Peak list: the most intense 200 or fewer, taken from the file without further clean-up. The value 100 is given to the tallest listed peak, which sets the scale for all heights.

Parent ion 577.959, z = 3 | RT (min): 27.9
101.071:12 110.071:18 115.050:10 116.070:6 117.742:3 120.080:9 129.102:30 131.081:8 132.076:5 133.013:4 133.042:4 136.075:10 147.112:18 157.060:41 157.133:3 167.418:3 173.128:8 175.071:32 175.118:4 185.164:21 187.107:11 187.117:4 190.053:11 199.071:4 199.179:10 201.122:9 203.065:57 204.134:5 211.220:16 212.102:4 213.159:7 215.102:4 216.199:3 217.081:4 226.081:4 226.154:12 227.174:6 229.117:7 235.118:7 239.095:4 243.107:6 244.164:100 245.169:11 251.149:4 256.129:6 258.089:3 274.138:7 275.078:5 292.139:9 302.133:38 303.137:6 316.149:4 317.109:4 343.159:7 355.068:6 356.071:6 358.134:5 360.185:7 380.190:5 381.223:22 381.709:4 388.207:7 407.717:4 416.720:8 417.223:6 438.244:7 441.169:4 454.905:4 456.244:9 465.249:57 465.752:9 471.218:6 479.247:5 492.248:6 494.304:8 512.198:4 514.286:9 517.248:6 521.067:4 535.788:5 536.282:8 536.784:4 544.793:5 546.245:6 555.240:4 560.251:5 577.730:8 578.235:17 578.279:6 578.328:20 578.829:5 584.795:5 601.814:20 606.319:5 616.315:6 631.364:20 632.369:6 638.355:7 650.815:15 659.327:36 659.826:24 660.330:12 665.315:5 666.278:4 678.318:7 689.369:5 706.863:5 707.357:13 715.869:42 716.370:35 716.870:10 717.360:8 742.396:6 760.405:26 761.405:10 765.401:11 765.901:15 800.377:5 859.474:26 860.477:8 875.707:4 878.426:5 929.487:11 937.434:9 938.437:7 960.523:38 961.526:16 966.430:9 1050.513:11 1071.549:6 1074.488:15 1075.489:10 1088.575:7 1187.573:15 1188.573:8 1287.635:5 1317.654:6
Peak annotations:
147.112	y1
244.164	y2
381.223	y3
494.304	y4
631.364	y5
760.405	y6
859.474	y7
960.523	y8
1088.575	y9
544.793	y9^2
601.814	y10^2
1317.654	y11
659.327	y11^2
715.869	y12^2
765.401	y13^2
203.065	b2
302.133	b3
129.102	y1-18
226.154	y2-18
742.396	y6-18
1071.549	y9-17
535.788	y9-18^2
536.282	y9-17^2
650.815	y11-17^2
706.863	y12-18^2
707.357	y12-17^2
175.071	a2
274.138	a3
173.128	int TV-28
185.164	int VL-28
187.107	int DV-28
201.122	int TV
213.159	int VL
215.102	int DV
229.117	int LD
235.118	int HP
243.107	int NQ
251.149	int HL
343.159	int LDN
358.134	int DNQ
380.190	int EHL
388.207	int HLH
471.218	int LDNQ
517.248	int EHLH
101.071	immonium Q
110.071	immonium H
245.169	y2 13C
303.137	b3 13C
536.784	y9-17^2 13C
632.369	y5 13C
659.826	y11^2 13C
660.330	y11^2 13C2
716.370	y12^2 13C
716.870	y12^2 13C2
761.405	y6 13C
765.901	y13^2 13C
860.477	y7 13C
961.526	y8 13C
Candidates: {"SDVLDNQTVEHLHPK": "99%"}
Mods: none
Elemental formula: C74H118N22O26
Explained intensity: 60%
Protein match: Gelsolin-like protein 1 isoform X1 (LOC116300252, A0A6P8IE70)
Location: 238-252
Residues whose order the peaks leave open: S1-D2

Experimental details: Organism(s): Actinia fragacea. Sample details: extract: SDT buffer protein extract, trypsin digest. Proteins were digested with trypsin. Acquisition was done on Q Exactive HF.